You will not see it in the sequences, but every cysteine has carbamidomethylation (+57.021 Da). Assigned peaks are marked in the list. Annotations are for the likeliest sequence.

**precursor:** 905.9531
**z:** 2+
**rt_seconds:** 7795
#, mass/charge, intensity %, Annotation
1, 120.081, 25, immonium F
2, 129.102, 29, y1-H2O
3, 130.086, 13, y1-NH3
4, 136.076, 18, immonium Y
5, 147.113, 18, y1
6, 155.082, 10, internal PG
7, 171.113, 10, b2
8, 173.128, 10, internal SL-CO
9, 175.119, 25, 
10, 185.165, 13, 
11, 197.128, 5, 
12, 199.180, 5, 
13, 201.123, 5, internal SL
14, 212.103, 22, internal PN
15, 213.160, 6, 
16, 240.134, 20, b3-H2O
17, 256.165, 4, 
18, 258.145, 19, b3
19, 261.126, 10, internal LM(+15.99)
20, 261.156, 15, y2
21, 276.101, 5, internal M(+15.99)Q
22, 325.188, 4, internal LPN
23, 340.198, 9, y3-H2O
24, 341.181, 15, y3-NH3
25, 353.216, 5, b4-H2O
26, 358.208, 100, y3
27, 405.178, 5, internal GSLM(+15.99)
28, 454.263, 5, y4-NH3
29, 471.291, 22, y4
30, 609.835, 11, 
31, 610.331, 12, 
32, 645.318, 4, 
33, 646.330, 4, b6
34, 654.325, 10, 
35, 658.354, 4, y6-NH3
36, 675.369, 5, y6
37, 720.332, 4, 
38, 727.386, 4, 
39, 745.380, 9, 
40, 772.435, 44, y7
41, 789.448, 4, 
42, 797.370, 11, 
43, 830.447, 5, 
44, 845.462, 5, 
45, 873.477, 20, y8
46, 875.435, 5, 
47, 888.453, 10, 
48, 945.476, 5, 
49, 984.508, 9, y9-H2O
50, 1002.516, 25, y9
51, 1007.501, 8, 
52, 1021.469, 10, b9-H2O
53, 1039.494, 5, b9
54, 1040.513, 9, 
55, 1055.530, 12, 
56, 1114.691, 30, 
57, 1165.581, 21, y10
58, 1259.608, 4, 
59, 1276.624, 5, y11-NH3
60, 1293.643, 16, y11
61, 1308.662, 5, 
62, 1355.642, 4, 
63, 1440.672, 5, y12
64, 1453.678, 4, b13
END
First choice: LGSLM(+15.99)QYETPGFLPNK (almost certain)
Theoretical neutral mass: 1809.8971 Da
Precursor mass error: -3.0 ppm
Explained intensity: 71%
Protein's organism: Homo sapiens
Neutral mass: 1809.892 Da

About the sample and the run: The sample is from Homo sapiens. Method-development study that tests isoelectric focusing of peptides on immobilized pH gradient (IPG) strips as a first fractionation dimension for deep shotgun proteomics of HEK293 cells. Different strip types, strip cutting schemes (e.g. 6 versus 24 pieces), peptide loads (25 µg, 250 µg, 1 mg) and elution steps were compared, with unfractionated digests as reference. Protease used: trypsin. For these spectra the fragmentation method was HCD.